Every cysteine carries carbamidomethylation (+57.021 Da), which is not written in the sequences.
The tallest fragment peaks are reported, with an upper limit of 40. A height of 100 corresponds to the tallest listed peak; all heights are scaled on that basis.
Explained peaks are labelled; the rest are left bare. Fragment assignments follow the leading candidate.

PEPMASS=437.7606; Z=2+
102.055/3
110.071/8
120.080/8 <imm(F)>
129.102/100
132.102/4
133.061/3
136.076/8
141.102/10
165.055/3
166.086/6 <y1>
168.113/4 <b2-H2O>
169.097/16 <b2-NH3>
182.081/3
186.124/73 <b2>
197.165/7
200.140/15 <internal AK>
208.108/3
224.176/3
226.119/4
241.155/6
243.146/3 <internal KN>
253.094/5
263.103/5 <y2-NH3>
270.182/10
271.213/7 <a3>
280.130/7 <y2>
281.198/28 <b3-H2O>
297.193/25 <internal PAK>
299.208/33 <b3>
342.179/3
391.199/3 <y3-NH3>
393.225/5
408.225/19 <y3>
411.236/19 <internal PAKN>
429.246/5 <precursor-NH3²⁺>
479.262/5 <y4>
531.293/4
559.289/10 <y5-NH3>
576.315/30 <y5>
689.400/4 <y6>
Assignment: GKIPAKNF (99%)
Elemental formula: C41H67N11O10; Theoretical neutral mass: 873.5072 Da; Precursor mass error: -0.7 ppm; Measured neutral mass: 873.507 Da; Termini: one end was not made by the enzyme; Order not fixed by the main ion series: G1-K2

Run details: Sample species: Caenorhabditis elegans. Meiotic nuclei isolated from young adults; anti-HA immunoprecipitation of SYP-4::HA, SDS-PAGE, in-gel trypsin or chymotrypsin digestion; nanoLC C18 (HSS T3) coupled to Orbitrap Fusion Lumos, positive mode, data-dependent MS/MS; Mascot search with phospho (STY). Sample details: strain: syp-4::ha(ie29); gfp::cosa-1(meIs8); genotype: HA-tagged SYP-4, GFP-tagged COSA-1; material: meiotic nuclei from germline; time: young adult (48 hours after L1); medium: peptone-enriched nematode growth medium with E. coli OP50; treatment: bait: anti-HA antibody (SYP-4::HA); extract: anti-HA immunoprecipitation, in-gel digestion. Protease used: chymotrypsin.